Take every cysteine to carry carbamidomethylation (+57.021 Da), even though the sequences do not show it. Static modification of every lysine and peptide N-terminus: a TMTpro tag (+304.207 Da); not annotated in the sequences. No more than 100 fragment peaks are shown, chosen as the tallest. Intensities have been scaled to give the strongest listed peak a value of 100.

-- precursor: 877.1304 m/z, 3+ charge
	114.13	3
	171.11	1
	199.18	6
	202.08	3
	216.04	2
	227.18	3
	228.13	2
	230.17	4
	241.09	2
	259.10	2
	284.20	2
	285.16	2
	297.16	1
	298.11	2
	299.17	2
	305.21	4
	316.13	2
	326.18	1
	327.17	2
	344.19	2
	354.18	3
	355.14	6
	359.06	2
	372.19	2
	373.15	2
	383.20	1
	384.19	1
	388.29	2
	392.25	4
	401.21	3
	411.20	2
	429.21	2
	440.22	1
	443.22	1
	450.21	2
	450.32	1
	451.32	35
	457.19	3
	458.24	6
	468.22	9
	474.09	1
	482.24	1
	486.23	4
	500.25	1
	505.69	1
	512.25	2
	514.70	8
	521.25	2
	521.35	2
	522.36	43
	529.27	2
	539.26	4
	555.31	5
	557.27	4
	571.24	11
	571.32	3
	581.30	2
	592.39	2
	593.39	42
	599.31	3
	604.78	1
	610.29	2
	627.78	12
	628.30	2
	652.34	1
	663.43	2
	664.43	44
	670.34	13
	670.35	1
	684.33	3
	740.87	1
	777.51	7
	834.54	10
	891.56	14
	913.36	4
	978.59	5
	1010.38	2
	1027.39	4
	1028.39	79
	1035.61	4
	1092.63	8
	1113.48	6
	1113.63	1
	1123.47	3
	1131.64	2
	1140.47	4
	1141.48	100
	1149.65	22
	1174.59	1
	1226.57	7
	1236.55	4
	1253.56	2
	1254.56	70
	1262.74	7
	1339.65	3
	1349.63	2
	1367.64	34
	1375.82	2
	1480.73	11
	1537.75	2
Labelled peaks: y1 at 451.32, y2 at 522.36, y3 at 593.39, y4 at 664.43, y5 at 777.51, y6 at 834.54, y7 at 891.56, y8 at 978.59, y9 at 1035.61, y10 at 1092.63, y11 at 1149.65, y12 at 1262.74, y13 at 1375.82, b1 at 392.25, b2 at 555.31, b3 at 670.34, b4 at 913.36, b5 at 1028.39, b6 at 1141.48, b7 at 1254.56, b8 at 1367.64, b9 at 1480.73, b10 at 1537.75, y11-18 at 1131.64, b5-18 at 1010.38, b6-18 at 1123.47, b7-18 at 1236.55, b8-18 at 1349.63, a6 at 1113.48, a7 at 1226.57, a8 at 1339.65, int IG at 171.11, int LI-28 at 199.18, int GGS at 202.08, int LI at 227.18, int IGG at 228.13, int GGGS at 259.10, int IIG at 284.20, int IGGG at 285.16, int GGLA at 299.17, int DY(+79.97) at 359.06, int DY(+79.97)D at 474.09, Y(ph) immonium at 216.04, intact tag at 305.21
First choice: SYDY(+79.97)DLIIIGGGSGGLAAAK
Confidence: very high, 99%
Other contenders: none
PTMs: phosphorylation on Y4; Monoisotopic mass: 2628.3697 Da; Error: -0.1 ppm; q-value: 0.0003; Protein's organism: Homo sapiens; Observed mass: 2628.369 Da

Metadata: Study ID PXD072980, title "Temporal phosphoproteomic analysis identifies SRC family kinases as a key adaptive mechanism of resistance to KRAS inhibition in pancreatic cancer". The sample analysed here came from Homo sapiens. The sample: strain: SW1990; material: pancreatic cancer cells. Proteins were proteolysed with trypsin. Mass spectrometer Orbitrap Exploris 480, fragmentation HCD.